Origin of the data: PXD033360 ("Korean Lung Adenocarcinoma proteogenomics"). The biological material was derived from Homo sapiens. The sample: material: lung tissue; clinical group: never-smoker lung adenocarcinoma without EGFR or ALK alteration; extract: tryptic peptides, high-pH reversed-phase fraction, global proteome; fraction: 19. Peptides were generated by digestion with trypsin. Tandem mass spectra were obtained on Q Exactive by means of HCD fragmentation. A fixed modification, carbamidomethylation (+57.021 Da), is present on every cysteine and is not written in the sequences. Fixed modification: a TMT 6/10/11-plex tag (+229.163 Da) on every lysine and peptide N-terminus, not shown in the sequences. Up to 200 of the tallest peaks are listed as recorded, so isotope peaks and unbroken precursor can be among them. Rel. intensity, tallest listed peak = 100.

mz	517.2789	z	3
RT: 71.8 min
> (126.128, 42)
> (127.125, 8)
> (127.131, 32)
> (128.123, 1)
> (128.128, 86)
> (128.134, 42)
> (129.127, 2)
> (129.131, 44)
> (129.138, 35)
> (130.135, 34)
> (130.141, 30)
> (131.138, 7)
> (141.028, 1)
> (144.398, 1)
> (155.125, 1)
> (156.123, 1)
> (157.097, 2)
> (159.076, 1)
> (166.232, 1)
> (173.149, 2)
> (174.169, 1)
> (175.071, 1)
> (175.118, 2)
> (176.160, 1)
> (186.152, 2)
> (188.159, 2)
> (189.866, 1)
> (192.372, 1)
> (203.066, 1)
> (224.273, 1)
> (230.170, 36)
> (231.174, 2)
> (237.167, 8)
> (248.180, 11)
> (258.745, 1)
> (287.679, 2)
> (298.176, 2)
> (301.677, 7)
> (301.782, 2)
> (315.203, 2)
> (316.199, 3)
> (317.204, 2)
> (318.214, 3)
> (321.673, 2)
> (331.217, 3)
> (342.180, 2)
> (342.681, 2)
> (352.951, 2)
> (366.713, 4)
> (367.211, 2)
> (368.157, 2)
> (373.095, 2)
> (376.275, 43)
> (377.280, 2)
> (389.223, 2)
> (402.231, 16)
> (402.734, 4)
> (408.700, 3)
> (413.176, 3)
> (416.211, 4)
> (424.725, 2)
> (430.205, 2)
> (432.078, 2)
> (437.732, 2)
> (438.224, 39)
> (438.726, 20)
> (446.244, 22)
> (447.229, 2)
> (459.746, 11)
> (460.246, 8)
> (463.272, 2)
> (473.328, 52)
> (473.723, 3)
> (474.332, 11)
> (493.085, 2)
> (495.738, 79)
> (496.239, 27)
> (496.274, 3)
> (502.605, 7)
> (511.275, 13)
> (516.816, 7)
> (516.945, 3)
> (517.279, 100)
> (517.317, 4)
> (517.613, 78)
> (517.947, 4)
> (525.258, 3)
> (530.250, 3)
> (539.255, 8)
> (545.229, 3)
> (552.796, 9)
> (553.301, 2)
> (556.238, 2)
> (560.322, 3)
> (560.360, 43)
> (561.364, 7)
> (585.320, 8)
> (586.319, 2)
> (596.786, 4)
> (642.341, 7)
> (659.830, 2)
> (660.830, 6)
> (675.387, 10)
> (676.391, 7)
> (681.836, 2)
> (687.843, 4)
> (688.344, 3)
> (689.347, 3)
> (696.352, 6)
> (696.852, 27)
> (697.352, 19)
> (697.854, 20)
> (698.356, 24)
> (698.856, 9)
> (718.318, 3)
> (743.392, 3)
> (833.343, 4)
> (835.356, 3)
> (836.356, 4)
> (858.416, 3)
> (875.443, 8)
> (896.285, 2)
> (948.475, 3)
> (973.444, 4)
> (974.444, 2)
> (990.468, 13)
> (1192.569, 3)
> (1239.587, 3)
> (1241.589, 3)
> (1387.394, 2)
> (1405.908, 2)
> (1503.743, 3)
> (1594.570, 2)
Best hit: TDRGTDDSPK, probability 99%
Elemental formula: C58[13C]8H110N16[15N]2O24 | Precursor error: -0.0 ppm | Share of listed intensity explained: 76% | Bond coverage: 7 of 9 | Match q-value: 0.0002 | Stretches of unproven order: G4-D6
Interpreted peaks:
376.275	y(1)
473.328	y(2)
237.167	y(2)++
560.360	y(3)
675.387	y(4)
948.475	y(7)
552.796	y(8)++
331.217	b(1)
446.244	b(2)
301.677	b(3)++
875.443	b(6)
438.224	b(6)++
990.468	b(7)
495.738	b(7)++
539.255	b(8)++
585.320	b(3)-NH3
642.341	b(4)-NH3
321.673	b(4)-NH3++
743.392	b(5)-NH3
858.416	b(6)-NH3
973.444	b(7)-NH3
530.250	b(8)-H2O++
511.275	precursor-H2O+++
517.279	precursor+++
159.076	GT internal
175.071	DS-CO internal
203.066	DS internal
430.205	DRGT internal
230.170	intact tag
126.128	reporter ion
127.125	reporter ion
127.131	reporter ion
128.123	reporter ion
128.128	reporter ion
128.134	reporter ion
129.127	reporter ion
129.131	reporter ion
129.138	reporter ion
130.135	reporter ion
130.141	reporter ion
131.138	reporter ion
231.174	intact tag M+1
377.280	y(1) M+1
438.726	b(6)++ M+1
474.332	y(2) M+1
496.239	b(7)++ M+1
517.613	precursor+++ M+1
517.947	precursor+++ M+2
553.301	y(8)++ M+1
561.364	y(3) M+1
586.319	b(3)-NH3 M+1
676.391	y(4) M+1
974.444	b(7)-NH3 M+1